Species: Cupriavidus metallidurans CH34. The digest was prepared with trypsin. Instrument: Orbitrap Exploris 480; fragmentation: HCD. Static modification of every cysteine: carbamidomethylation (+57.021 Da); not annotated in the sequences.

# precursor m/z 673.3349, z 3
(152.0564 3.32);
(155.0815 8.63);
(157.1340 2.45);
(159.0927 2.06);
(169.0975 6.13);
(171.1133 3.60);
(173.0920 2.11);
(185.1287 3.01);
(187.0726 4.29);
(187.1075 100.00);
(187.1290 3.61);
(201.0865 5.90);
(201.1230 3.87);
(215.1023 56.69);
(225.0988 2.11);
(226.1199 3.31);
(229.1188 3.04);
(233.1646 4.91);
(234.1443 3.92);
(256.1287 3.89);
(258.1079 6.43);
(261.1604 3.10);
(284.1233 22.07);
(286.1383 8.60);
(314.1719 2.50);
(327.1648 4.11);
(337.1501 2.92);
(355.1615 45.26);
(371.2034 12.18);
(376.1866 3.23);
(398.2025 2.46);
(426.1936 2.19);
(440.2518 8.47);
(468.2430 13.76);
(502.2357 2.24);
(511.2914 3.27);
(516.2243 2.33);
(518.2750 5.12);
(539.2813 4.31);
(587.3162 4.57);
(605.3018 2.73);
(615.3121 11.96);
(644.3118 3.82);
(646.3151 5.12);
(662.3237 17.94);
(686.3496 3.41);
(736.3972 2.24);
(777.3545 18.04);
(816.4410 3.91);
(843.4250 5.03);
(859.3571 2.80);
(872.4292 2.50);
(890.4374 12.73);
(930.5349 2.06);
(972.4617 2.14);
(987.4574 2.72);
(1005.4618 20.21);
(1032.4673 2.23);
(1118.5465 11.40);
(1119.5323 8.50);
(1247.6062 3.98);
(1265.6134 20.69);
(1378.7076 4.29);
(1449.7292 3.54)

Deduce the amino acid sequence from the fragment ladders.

For precursor m/z 673.3349 and charge 3+: neutral mass 2016.983 Da.

The y ladder begins at 19.018 (water plus a proton) and is read from the C-terminus:
y2 234.1443: +215.1265 = a gap (could be K + S, in either order)
y3 371.2034: +137.0591 = H
y4 518.2750: +147.0716 = F
y5 605.3018: +87.0268 = S
y6 662.3237: +57.0219 = G
y7 777.3545: +115.0308 = D
y8 890.4374: +113.0829 = L/I
y9 1005.4618: +115.0244 = D
y10 1118.5465: +113.0847 = L/I
y11 1265.6134: +147.0669 = F
y12 1378.7076: +113.0942 = L/I
y13 1449.7292: +71.0216 = A
From the last y ion to the whole peptide (MH+): 568.26 = unidentified residues

b series, read from the N-terminus, starting from a proton (1.007):
b2 215.1023: +214.0950 = a gap (could be D + V, in either order)
b3 286.1383: +71.0360 = A

Given the precursor mass, the b ion at 286.1383 and the y ion at 1449.7292 break bonds that are 283.13 apart: a gap (could be P + W, in either order)

Together the steps give <214.0950>A<283.13>ALFLDLDGSFH<215.1265>, with each open stretch written as its mass. Any L could be I.

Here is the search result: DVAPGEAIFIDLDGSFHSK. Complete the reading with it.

- DV: calculated 214.095, observed 214.0950
- PGE: calculated 283.117, observed 283.13
- SK: calculated 215.127, observed 215.1265
Calculated mass 2016.979 Da; observed 2016.983 Da.

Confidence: very strong
Peak labels: a2 at 187.1075, b2 at 215.1023, int(APGE) at 355.1615, int(PGE) at 284.1233, y11 at 1265.6134, y9 at 1005.4618, y7 at 777.3545, y6 at 662.3237, int(PGEAI) at 468.2430, y8 at 890.4374, y3 at 371.2034, int(PGEAIF) at 615.3121, y10 at 1118.5465, int(PG) at 155.0815, b3 at 286.1383, int(GEA) at 258.1079, int(AP) at 169.0975, int(EA) at 201.0865, y4 at 518.2750, int(IF-CO) at 233.1646, y12 at 1378.7076, int(GE) at 187.0726, y11-H2O at 1247.6062, y2 at 234.1443, int(ID-CO) at 201.1230, y6-H2O at 644.3118, int(VA) at 171.1133, y13 at 1449.7292, int(APG) at 226.1199, int(FID) at 376.1866, int(IF) at 261.1604, int(ID) at 229.1188, int(AI) at 185.1287, y5 at 605.3018, y9-H2O at 987.4574, int(EAI) at 314.1719, y8-H2O at 872.4292, int(AI-CO) at 157.1340, int(HS) at 225.0988, int(EA-CO) at 173.0920